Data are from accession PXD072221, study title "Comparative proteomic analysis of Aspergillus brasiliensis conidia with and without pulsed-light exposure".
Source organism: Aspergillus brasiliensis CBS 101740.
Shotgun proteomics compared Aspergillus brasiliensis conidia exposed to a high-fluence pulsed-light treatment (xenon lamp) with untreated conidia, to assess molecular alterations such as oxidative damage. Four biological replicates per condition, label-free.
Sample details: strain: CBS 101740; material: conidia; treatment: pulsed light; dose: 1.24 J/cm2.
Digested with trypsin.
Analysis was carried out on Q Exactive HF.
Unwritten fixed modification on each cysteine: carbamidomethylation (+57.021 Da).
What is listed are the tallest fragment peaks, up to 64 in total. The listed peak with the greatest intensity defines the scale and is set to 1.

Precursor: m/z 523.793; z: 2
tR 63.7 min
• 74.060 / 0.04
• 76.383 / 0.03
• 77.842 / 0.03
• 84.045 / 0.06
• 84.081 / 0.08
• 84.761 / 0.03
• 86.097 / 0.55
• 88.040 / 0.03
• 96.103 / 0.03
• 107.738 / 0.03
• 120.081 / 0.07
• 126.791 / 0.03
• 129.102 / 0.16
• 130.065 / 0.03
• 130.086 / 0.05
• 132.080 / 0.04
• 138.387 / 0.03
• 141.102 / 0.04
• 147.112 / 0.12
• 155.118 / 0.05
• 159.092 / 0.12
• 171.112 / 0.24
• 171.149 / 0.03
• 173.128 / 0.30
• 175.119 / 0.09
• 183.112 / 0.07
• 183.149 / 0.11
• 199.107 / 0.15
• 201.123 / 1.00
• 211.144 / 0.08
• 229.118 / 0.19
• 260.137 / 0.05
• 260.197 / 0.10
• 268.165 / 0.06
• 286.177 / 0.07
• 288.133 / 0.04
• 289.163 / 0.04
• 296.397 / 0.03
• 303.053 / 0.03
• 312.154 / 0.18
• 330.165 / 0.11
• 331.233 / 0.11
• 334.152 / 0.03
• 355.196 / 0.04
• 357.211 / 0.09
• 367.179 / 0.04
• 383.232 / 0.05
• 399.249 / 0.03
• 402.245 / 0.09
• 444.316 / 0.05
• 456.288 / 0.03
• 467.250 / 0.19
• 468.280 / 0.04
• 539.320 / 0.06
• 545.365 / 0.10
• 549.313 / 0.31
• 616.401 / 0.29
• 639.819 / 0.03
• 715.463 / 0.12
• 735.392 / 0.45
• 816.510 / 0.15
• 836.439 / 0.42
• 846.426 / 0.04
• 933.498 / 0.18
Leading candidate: IPTWFLNR
Estimated confidence: 0.99
Mods: none; Elemental formula: C51H75N13O11; Calculated monoisotopic mass: 1045.5709 Da; Bonds covered: 7 of 7; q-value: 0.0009; Protein match: Ribosomal protein S13p/S18e (ASPBRDRAFT_205622, A0A1L9UNP1); Residues: 86-93; Organism: Aspergillus brasiliensis; Neutral mass: 1045.571 Da; Residues the ladder does not order: none
Labelled peaks:
• 74.060 / 0.04 <imm(T)>
• 76.383 / 0.03 <?>
• 77.842 / 0.03 <?>
• 84.045 / 0.06 <?>
• 84.081 / 0.08 <?>
• 84.761 / 0.03 <?>
• 86.097 / 0.55 <imm(L/I)>
• 88.040 / 0.03 <?>
• 96.103 / 0.03 <?>
• 107.738 / 0.03 <?>
• 120.081 / 0.07 <imm(F)>
• 126.791 / 0.03 <?>
• 129.102 / 0.16 <?>
• 130.065 / 0.03 <?>
• 130.086 / 0.05 <?>
• 132.080 / 0.04 <?>
• 138.387 / 0.03 <?>
• 141.102 / 0.04 <?>
• 147.112 / 0.12 <?>
• 155.118 / 0.05 <?>
• 159.092 / 0.12 <imm(W)>
• 171.112 / 0.24 <?>
• 171.149 / 0.03 <?>
• 173.128 / 0.30 <?>
• 175.119 / 0.09 <y(1)>
• 183.112 / 0.07 <?>
• 183.149 / 0.11 <a(2)>
• 199.107 / 0.15 <?>
• 201.123 / 1.00 <?>
• 211.144 / 0.08 <b(2)>
• 229.118 / 0.19 <?>
• 260.137 / 0.05 <?>
• 260.197 / 0.10 <?>
• 268.165 / 0.06 <?>
• 286.177 / 0.07 <?>
• 288.133 / 0.04 <?>
• 289.163 / 0.04 <y(2)>
• 296.397 / 0.03 <?>
• 303.053 / 0.03 <?>
• 312.154 / 0.18 <?>
• 330.165 / 0.11 <?>
• 331.233 / 0.11 <?>
• 334.152 / 0.03 <?>
• 355.196 / 0.04 <?>
• 357.211 / 0.09 <?>
• 367.179 / 0.04 <?>
• 383.232 / 0.05 <?>
• 399.249 / 0.03 <?>
• 402.245 / 0.09 <y(3)>
• 444.316 / 0.05 <?>
• 456.288 / 0.03 <?>
• 467.250 / 0.19 <y(7)(2+)>
• 468.280 / 0.04 <?>
• 539.320 / 0.06 <?>
• 545.365 / 0.10 <?>
• 549.313 / 0.31 <y(4)>
• 616.401 / 0.29 <?>
• 639.819 / 0.03 <?>
• 715.463 / 0.12 <?>
• 735.392 / 0.45 <y(5)>
• 816.510 / 0.15 <?>
• 836.439 / 0.42 <y(6)>
• 846.426 / 0.04 <?>
• 933.498 / 0.18 <y(7)>
Further peaks fit a co-eluting peptide: DLTVATIALK/2 at m/z 522.82, with y(1) 147.112, b(2) 229.118, y(2) 260.197, b(3) 330.165, y(3) 331.233, y(4) 444.316, y(5) 545.365, y(6) 616.401